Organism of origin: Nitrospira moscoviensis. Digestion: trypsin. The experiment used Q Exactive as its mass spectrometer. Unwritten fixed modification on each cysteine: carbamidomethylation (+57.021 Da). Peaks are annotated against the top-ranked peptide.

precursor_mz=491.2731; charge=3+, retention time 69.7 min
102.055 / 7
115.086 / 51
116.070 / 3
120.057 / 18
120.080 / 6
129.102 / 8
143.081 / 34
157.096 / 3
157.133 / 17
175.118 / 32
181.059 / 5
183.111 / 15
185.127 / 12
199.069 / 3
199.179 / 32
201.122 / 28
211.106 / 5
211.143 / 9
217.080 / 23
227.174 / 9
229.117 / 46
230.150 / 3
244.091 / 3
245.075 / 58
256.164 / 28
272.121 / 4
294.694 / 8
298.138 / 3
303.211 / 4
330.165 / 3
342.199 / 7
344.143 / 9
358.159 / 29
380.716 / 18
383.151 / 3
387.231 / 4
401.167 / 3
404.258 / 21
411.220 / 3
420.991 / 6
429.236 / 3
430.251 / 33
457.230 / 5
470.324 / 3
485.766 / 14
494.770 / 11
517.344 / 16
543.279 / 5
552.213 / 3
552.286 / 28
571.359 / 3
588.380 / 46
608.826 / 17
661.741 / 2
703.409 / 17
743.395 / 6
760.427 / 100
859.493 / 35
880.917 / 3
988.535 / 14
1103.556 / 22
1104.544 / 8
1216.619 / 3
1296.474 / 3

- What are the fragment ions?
  immonium E 102.055
a2 115.086
internal VG-CO 129.102
b2 143.081
internal VG 157.096
internal AI-CO 157.133
y1 175.118
internal AI 185.127
internal IL-CO 199.179
internal LD-CO 201.122
internal DE-CO 217.080
internal IL 227.174
internal LD 229.117
internal TK 230.150
internal GDA 244.091
internal DE 245.075
b3 256.164
internal VGD 272.121
y5^2+ 294.694
y2 303.211
internal ILD 342.199
internal DEV 344.143
internal LDE 358.159
y7^2+ 380.716
y3-NH3 387.231
internal DEVG 401.167
y3 404.258
y8^2+ 430.251
y9-H2O^2+ 485.766
y9^2+ 494.770
y4 517.344
y10-H2O^2+ 543.279
y10^2+ 552.286
y5 588.380
y11^2+ 608.826
y6 703.409
y7-NH3 743.395
y7 760.427
y8 859.493
y9 988.535
y10 1103.556

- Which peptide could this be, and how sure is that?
  AAILDEVGDALTKR, 99%

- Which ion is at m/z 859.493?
  The ion observed at m/z 859.493 is y8. It represents the last 8 residues (VGDALTKR), charge 1+.

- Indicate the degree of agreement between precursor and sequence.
  Compared with the calculated m/z (491.2753), the error amounts to -4.6 ppm.

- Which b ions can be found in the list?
  b2 and b3.

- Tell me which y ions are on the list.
  y1, y2, y3, y4, y5, y6, y7, y8, y9, y10 and y11.